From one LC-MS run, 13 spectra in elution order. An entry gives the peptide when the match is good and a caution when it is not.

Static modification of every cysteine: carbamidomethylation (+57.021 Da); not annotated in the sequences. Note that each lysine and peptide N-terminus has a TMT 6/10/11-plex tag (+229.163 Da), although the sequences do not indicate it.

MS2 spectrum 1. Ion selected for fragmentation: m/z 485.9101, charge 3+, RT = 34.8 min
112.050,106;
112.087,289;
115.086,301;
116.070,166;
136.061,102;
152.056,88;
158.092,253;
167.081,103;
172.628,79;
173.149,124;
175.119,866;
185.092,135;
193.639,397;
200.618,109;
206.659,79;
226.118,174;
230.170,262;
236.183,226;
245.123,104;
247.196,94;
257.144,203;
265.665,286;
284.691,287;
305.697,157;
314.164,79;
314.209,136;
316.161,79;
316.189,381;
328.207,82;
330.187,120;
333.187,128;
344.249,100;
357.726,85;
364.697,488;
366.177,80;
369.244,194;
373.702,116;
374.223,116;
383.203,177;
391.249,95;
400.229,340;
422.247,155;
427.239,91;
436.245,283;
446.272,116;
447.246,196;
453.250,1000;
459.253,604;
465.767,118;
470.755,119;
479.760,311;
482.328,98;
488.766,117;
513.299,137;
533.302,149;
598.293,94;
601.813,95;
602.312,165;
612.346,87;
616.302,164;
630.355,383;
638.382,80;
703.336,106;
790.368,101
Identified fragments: 175.119 (y1), 400.229 (y3), 200.618 (y3++), 616.302 (y5), 703.336 (y6), 790.368 (y7), 193.639 (b1++), 158.092 (y1-NH3), 383.203 (y3-NH3), 598.293 (y5-H2O), 482.328 (b2-NH3), 284.691 (b3-H3PO4++), 328.207 (b4-H3PO4++), 436.245 (b6-H3PO4++), 479.760 (b7-H3PO4++), 453.250 (prec-H3PO4+++), 112.087 (imm R-NH3), 230.170 (whole tag)
Proposed peptide: RLS(+79.97)SSESPQR, probability 98%
Monoisotopic mass: 1454.7082 Da
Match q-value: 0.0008
Order not shown by the fragments: L2-S3, E6-S7, P8-Q9

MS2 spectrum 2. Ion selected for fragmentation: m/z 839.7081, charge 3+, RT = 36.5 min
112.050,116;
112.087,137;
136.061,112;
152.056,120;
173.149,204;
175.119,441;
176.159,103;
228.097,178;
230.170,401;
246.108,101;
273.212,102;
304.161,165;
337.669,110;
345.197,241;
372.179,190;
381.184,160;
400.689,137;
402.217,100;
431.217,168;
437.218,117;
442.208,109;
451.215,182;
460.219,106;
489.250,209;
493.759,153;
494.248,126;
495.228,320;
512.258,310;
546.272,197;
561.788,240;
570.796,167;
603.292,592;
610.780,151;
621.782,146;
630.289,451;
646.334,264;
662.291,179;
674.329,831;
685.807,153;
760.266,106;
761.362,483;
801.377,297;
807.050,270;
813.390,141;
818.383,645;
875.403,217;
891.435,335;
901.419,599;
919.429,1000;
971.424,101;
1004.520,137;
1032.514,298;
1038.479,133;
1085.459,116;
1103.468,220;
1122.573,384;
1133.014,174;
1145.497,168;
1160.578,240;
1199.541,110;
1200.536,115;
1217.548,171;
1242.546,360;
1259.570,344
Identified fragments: 175.119 (y1), 304.161 (y2), 345.197 (b1), 402.217 (b2), 489.250 (b3), 546.272 (b4), 603.292 (b5), 674.329 (b6), 761.362 (b7), 818.383 (b8), 919.429 (b9), 1032.514 (b10), 1160.578 (b11), 875.403 (y8-NH3), 1259.570 (y13-H3PO4), 630.289 (y13-H3PO4++), 801.377 (y16-H3PO4++), 901.419 (b9-H2O), 646.334 (a6), 891.435 (a9), 1004.520 (a10), 807.050 (prec-H3PO4+++), 228.097 (int SGT-H2O), 246.108 (int SGT), 112.087 (imm R-NH3), 230.170 (whole tag)
Proposed peptide: DGSGGASGTLQPS(+79.97)SGGGSSNSRER, probability 35%; else DGSGGASGTLQPSS(+79.97)GGGSSNSRER, probability 20%; else DGSGGASGTLQPSSGGGSS(+79.97)NSRER, probability 15%; else DGSGGASGTLQPSSGGGSSNS(+79.97)RER, probability 15%
Too few site-determining ions to place the modification firmly.

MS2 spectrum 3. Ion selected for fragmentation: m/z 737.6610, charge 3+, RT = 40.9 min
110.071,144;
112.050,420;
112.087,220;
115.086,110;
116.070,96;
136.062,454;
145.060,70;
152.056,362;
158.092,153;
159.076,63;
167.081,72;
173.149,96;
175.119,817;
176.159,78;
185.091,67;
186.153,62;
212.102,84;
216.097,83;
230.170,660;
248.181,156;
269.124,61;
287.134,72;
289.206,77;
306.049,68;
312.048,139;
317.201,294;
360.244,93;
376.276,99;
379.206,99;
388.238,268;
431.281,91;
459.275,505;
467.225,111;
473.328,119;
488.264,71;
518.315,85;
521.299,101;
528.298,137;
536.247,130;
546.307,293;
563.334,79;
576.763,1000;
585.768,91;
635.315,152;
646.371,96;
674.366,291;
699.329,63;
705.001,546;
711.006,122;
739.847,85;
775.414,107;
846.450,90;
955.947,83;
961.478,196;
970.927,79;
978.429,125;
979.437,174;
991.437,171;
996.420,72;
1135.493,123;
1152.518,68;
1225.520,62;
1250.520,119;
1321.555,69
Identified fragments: 175.119 (y1), 467.225 (y3), 317.201 (b1), 388.238 (b2), 459.275 (b3), 546.307 (b4), 674.366 (b5), 775.414 (b6), 846.450 (b7), 961.478 (b8), 739.847 (b13++), 158.092 (y1-NH3), 287.134 (y2-NH3), 536.247 (y4-H3PO4), 635.315 (y5-H3PO4), 1152.518 (y10-H3PO4), 576.763 (y10-H3PO4++), 528.298 (b4-H2O), 289.206 (a1), 360.244 (a2), 431.281 (a3), 518.315 (a4), 646.371 (a5), 705.001 (prec-H3PO4+++), 145.060 (int GS), 159.076 (int AS), 216.097 (int SQ), 112.087 (imm R-NH3), 230.170 (whole tag)
Proposed peptide: SAASQTADGSGCRVS(+79.97)YER, probability 99%
Monoisotopic mass: 2209.9626 Da
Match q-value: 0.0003
Order not shown by the fragments: G9-R13, V14-S15, Y16-E17

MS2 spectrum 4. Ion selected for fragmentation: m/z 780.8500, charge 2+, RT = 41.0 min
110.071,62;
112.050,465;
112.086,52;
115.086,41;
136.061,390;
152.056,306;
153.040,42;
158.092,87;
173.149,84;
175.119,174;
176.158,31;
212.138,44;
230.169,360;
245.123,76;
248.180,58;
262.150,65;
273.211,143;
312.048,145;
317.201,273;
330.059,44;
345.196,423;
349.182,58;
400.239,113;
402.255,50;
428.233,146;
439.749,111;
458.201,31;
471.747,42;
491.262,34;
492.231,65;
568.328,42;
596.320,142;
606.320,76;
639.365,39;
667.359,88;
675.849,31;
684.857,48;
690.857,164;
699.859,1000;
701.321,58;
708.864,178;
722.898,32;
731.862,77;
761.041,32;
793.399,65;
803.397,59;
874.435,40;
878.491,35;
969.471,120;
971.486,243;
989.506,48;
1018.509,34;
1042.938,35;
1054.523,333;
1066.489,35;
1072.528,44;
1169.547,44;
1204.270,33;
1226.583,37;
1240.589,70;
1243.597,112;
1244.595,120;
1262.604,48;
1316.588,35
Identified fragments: 175.119 (y1), 262.150 (y2), 349.182 (y3), 606.320 (y6), 345.196 (b1), 492.231 (b2), 158.092 (y1-NH3), 245.123 (y2-NH3), 803.397 (y9-H3PO4), 874.435 (y10-H3PO4), 971.486 (y11-H3PO4), 428.233 (b2-CH4SO), 596.320 (b4-CH4SO), 667.359 (b5-CH4SO), 317.201 (a1), 731.862 (prec-H3PO4++), 112.086 (imm R-NH3), 230.169 (whole tag)
Proposed peptide: DM(+15.99)PAAGS(+79.97)LGSSSR, probability 98%
Monoisotopic mass: 1559.6854 Da
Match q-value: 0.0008
Order not shown by the fragments: P3-S7, L8-S10

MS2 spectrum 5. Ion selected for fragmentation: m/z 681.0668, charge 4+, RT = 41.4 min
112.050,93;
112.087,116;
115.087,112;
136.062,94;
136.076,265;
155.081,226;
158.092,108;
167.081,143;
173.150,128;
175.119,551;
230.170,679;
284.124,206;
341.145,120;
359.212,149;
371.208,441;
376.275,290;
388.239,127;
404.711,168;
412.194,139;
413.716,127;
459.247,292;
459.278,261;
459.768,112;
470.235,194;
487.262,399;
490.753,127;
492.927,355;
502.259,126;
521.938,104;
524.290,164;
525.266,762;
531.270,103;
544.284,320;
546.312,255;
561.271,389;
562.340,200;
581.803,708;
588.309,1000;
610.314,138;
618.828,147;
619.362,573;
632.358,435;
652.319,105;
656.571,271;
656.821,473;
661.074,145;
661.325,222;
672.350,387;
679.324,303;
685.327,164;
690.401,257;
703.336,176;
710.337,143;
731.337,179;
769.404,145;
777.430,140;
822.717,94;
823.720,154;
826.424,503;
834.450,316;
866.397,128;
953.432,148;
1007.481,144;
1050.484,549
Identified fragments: 175.119 (y1), 487.262 (y4), 588.309 (y5), 703.336 (y6), 866.397 (y7), 953.432 (y8), 1050.484 (y9), 359.212 (b1), 561.271 (b3), 459.768 (b4++), 524.290 (b5++), 581.803 (b6++), 610.314 (b7++), 459.247 (b8+++), 502.259 (b9+++), 158.092 (y1-NH3), 470.235 (y4-NH3), 685.327 (y6-H2O), 731.337 (y13-H3PO4++), 656.571 (prec-H3PO4++++), 112.087 (imm R-NH3), 136.076 (imm Y), 230.170 (whole tag), 656.821 (prec-H3PO4++++ isotope)
Proposed peptide: ESDKEDGRES(+79.97)PSYDTPSQR, probability 99%
Monoisotopic mass: 2720.2332 Da
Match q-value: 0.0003
Order not shown by the fragments: S2-D3, P16-Q18

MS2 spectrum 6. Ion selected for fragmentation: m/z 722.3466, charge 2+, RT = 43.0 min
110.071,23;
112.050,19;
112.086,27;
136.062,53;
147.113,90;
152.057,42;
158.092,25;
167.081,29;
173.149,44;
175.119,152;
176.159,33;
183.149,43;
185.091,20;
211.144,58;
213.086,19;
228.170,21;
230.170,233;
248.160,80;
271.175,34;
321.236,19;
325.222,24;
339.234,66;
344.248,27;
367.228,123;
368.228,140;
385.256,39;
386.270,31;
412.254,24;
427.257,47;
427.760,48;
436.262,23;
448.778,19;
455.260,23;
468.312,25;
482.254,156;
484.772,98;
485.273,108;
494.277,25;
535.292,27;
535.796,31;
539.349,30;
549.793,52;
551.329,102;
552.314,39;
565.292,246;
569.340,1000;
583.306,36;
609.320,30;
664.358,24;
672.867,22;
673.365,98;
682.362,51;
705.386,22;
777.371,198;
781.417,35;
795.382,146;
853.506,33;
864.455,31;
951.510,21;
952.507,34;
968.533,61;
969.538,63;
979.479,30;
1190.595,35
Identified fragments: 175.119 (y1), 385.256 (y3), 569.340 (y5), 781.417 (y7), 367.228 (b1), 482.254 (b2), 158.092 (y1-NH3), 271.175 (y2-NH3), 368.228 (y3-NH3), 455.260 (y4-NH3), 551.329 (y5-H2O), 552.314 (y5-NH3), 864.455 (y8-H3PO4), 979.479 (y9-H3PO4), 565.292 (b3-H3PO4), 777.371 (b5-H3PO4), 339.234 (a1), 167.081 (int PS-H2O), 183.149 (int PL-CO), 185.091 (int PS), 211.144 (int PL), 213.086 (int PD), 110.071 (imm H), 112.086 (imm R-NH3), 230.170 (whole tag)
Proposed peptide: HDT(+79.97)PDPSPLR, probability 99%
Monoisotopic mass: 1442.6758 Da
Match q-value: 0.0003
Order not shown by the fragments: P4-D5, P6-S7, P8-L9

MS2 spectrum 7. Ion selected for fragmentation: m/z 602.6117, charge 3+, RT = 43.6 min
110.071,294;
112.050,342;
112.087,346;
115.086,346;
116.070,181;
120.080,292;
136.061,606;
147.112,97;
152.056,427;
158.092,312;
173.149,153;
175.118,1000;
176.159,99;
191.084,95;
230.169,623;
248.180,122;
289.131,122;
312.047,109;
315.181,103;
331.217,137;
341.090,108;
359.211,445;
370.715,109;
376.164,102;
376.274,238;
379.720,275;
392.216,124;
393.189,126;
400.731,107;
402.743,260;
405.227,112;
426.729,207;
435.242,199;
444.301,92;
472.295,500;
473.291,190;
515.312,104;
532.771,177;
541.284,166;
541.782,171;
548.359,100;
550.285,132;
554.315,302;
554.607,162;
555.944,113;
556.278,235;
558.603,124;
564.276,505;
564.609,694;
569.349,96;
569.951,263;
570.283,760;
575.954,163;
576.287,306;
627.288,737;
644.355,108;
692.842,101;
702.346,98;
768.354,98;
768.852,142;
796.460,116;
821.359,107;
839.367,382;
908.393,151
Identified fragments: 175.118 (y1), 393.189 (y3), 627.288 (y5), 839.367 (y7), 359.211 (b1), 515.312 (b2), 644.355 (b3), 400.731 (b4++), 158.092 (y1-NH3), 289.131 (y2-NH3), 376.164 (y3-NH3), 821.359 (y7-H2O), 908.393 (y8-H3PO4), 392.216 (b4-NH3++), 435.242 (b5-H3PO4++), 541.284 (b7-H3PO4++), 331.217 (a1), 569.951 (prec-H3PO4+++), 112.087 (imm R-NH3), 120.080 (imm F), 230.169 (whole tag), 541.782 (b7-H3PO4++ isotope)
Proposed peptide: ERERS(+79.97)PDSFSMR, probability 99%
Monoisotopic mass: 1804.8130 Da
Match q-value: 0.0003
Order not shown by the fragments: P6-D7, S8-F9, S10-M11

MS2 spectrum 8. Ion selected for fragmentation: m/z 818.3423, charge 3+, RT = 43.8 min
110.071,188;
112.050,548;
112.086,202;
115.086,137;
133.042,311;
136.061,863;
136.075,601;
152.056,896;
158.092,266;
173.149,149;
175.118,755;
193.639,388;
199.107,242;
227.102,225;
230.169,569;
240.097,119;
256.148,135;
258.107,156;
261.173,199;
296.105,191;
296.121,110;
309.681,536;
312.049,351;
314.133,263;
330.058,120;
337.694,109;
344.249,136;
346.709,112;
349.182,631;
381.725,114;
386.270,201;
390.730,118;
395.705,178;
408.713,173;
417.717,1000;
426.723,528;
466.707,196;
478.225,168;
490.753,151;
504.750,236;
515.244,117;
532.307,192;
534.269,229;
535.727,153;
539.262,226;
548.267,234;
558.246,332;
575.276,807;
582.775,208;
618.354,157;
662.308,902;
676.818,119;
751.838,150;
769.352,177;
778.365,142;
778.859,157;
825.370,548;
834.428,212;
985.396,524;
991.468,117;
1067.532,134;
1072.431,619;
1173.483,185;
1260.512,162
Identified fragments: 175.118 (y1), 349.182 (y3), 478.225 (y4), 575.276 (y5), 662.308 (y6), 825.370 (y7), 985.396 (y8), 1072.431 (y9), 1173.483 (y10), 1260.512 (y11), 386.270 (b1), 193.639 (b1++), 466.707 (b5++), 158.092 (y1-NH3), 558.246 (y5-NH3), 532.307 (b2-NH3), 618.354 (b3-H3PO4), 309.681 (b3-H3PO4++), 834.428 (b5-H3PO4), 417.717 (b5-H3PO4++), 504.750 (b7-H3PO4++), 548.267 (b8-H3PO4++), 199.107 (int PE-CO), 227.102 (int PE), 296.121 (int SPE-H2O), 314.133 (int SPE), 112.086 (imm R-NH3), 133.042 (imm C(cam)), 136.075 (imm Y), 230.169 (whole tag)
Proposed peptide: RYS(+79.97)TDSSSSTSCYSPESSR, probability 98%
Monoisotopic mass: 2452.0053 Da
Order not shown by the fragments: Y2-D5

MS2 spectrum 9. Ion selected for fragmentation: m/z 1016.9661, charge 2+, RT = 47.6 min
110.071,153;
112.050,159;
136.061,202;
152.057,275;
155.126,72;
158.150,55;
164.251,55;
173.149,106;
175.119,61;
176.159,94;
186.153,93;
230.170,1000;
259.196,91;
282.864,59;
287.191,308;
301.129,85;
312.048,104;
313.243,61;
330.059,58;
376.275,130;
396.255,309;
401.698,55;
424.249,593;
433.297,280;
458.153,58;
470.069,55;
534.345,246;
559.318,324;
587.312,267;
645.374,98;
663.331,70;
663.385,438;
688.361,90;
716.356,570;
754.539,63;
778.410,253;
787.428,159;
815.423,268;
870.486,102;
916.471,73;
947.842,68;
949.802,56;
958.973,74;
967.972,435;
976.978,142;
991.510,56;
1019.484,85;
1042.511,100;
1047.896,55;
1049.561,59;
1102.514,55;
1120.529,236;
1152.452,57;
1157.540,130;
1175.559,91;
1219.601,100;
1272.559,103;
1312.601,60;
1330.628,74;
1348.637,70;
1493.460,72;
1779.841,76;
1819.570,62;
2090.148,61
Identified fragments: 376.275 (y1), 433.297 (y2), 534.345 (y3), 663.385 (y4), 778.410 (y5), 287.191 (b1), 424.249 (b2), 587.312 (b3), 716.356 (b4), 815.423 (b5), 916.471 (b6), 645.374 (y4-H2O), 1019.484 (y8-H3PO4), 1120.529 (y9-H3PO4), 1219.601 (y10-H3PO4), 1348.637 (y11-H3PO4), 1042.511 (b8-H3PO4), 1157.540 (b9-H3PO4), 1272.559 (b10-H3PO4), 259.196 (a1), 396.255 (a2), 559.318 (a3), 688.361 (a4), 787.428 (a5), 967.972 (prec-H3PO4++), 301.129 (int HY), 110.071 (imm H), 230.170 (whole tag)
Proposed peptide: GHYEVTGS(+79.97)DDETGK, probability 98%
Monoisotopic mass: 2031.9192 Da
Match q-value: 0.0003
Order not shown by the fragments: G7-D9

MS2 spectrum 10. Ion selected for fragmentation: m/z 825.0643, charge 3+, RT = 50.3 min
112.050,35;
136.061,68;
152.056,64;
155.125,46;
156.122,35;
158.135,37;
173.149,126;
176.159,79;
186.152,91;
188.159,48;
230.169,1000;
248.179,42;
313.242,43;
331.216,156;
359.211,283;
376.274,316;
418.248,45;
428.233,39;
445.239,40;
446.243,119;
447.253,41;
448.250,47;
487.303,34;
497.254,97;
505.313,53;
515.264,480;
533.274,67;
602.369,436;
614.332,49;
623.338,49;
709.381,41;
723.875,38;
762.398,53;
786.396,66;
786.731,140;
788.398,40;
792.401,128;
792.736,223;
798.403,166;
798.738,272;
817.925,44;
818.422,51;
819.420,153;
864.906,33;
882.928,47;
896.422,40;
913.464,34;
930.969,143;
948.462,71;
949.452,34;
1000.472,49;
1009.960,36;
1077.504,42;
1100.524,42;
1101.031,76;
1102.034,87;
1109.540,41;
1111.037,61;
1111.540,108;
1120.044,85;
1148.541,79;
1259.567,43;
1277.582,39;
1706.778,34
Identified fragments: 376.274 (y1), 505.313 (y2), 602.369 (y3), 762.398 (y4), 819.420 (y5), 948.462 (y6), 1077.504 (y7), 1148.541 (y8), 1277.582 (y9), 817.925 (y10++), 930.969 (y12++), 359.211 (b1), 446.243 (b2), 487.303 (y2-H2O), 1259.567 (y9-H2O), 428.233 (b2-H2O), 515.264 (b3-H3PO4), 614.332 (b7-H3PO4++), 1000.472 (b14-H3PO4++), 331.216 (a1), 418.248 (a2), 792.401 (prec-H3PO4+++), 230.169 (whole tag), 792.736 (prec-H3PO4+++ isotope), 818.422 (y10++ isotope)
Proposed peptide: ESS(+79.97)PEKEAEEGCPEK, probability 99%
Monoisotopic mass: 2472.1700 Da
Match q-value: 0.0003
Order not shown by the fragments: P4-E5

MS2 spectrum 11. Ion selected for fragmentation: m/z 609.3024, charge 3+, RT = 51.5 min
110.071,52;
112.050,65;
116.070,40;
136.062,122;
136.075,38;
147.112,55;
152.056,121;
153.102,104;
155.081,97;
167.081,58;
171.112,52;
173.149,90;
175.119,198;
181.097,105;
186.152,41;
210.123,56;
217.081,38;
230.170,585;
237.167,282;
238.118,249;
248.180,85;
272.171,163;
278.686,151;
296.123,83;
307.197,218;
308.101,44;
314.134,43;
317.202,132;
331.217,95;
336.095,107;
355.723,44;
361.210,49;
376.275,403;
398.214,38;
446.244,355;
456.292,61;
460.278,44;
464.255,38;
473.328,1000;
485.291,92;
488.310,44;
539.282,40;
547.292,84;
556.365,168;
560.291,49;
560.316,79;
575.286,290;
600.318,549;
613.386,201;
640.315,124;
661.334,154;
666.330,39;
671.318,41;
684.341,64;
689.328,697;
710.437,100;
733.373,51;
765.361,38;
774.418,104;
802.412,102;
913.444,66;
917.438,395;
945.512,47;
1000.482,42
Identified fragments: 376.275 (y1), 473.328 (y2), 237.167 (y2++), 331.217 (b1), 446.244 (b2), 575.286 (b3), 689.328 (b4), 802.412 (b5), 917.438 (b6), 556.365 (y3-H3PO4), 278.686 (y3-H3PO4++), 613.386 (y4-H3PO4), 307.197 (y4-H3PO4++), 710.437 (y5-H3PO4), 355.723 (y5-H3PO4++), 560.291 (y8-H2O++), 671.318 (b4-H2O), 1000.482 (b7-H2O), 547.292 (a3), 661.334 (a4), 774.418 (a5), 155.081 (int PG), 217.081 (int DT), 296.123 (int DTP-H2O), 314.134 (int DTP), 336.095 (int PGT(+79.97)), 230.170 (whole tag)
Proposed peptide: TDENIDTPGT(+79.97)PK, probability 99%
Monoisotopic mass: 1824.8912 Da
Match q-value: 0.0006
Order not shown by the fragments: T7-T10

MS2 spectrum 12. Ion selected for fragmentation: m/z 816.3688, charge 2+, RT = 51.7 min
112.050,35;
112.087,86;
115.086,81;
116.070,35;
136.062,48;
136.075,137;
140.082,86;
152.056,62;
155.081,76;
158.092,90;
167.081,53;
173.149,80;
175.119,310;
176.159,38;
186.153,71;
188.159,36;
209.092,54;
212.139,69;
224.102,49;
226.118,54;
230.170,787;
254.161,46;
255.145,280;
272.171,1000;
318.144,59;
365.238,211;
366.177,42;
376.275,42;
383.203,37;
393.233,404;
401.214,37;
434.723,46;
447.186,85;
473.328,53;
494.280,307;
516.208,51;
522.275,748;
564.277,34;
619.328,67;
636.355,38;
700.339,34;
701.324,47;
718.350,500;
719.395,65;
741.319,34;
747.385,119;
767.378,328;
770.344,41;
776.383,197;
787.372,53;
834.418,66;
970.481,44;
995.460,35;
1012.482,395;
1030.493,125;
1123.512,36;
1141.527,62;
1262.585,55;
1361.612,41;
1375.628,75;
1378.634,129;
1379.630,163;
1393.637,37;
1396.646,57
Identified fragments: 175.119 (y1), 272.171 (y2), 401.214 (y3), 564.277 (y4), 718.350 (y6), 393.233 (b1), 522.275 (b2), 619.328 (b3), 747.385 (b4), 158.092 (y1-NH3), 254.161 (y2-H2O), 255.145 (y2-NH3), 383.203 (y3-H2O), 700.339 (y6-H2O), 701.324 (y6-NH3), 787.372 (y7-H3PO4), 1012.482 (y9-H3PO4), 1141.527 (y10-H3PO4), 970.481 (b7-H3PO4), 1262.585 (b9-H3PO4), 365.238 (a1), 494.280 (a2), 719.395 (a4), 767.378 (prec-H3PO4++), 155.081 (int PG), 226.118 (int PQ), 318.144 (int PGY), 447.186 (int PGYE), 112.087 (imm R-NH3), 136.075 (imm Y), 230.170 (whole tag)
Proposed peptide: YEPQS(+79.97)PGYEPR, probability 99%
Monoisotopic mass: 1630.7231 Da
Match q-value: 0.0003
Order not shown by the fragments: P6-G7

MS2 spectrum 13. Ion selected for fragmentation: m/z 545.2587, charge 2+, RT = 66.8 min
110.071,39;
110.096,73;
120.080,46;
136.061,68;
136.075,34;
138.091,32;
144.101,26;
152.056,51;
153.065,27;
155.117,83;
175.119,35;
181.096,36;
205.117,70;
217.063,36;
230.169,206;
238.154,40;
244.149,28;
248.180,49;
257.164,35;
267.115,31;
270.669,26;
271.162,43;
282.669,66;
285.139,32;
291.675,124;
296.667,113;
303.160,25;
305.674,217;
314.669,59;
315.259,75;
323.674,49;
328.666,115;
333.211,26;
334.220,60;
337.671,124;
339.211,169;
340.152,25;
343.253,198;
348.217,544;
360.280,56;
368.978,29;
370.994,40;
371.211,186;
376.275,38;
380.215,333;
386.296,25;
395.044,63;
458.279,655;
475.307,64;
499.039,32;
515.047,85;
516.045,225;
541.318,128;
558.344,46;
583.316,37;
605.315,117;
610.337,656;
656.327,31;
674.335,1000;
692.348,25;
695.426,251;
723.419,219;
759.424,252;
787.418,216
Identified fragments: 205.117 (y2), 343.253 (b1), 458.279 (b2), 605.315 (b3), 541.318 (b3-CH4SO), 674.335 (b4-H3PO4), 787.418 (b5-H3PO4), 315.259 (a1), 230.169 (whole tag)
Proposed peptide: LDM(+15.99)S(+79.97)LVS, probability 95%
Monoisotopic mass: 1088.5028 Da
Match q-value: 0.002
Order not shown by the fragments: S4-L5, V6-S7

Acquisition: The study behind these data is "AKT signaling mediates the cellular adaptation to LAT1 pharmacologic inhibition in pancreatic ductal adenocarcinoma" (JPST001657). Sampled organism(s): Homo sapiens. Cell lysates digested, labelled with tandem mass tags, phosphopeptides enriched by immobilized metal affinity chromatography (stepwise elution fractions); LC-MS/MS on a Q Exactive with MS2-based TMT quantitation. Protease for the digest: trypsin. Acquisition was done on Q Exactive.